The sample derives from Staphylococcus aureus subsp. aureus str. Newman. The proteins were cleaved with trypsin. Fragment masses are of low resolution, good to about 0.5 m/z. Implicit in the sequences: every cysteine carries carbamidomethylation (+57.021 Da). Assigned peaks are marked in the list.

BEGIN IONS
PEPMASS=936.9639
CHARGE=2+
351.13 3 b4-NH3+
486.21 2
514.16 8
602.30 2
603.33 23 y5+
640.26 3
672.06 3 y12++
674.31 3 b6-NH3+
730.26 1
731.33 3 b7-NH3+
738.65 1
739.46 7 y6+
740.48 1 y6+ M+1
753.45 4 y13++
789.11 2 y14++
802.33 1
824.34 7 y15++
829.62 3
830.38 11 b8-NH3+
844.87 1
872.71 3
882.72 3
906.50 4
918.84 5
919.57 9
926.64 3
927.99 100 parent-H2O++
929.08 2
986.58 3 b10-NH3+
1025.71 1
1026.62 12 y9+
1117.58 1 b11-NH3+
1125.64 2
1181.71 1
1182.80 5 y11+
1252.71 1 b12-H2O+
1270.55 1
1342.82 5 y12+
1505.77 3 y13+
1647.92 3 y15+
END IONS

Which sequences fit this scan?
QPAAYCGVVGMK[+8.0142]PTYGR[+10.0083]
P(correct): 99%

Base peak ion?
It is parent-H2O++ at m/z 927.99: the whole peptide after loss of water.

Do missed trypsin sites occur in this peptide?
No, none.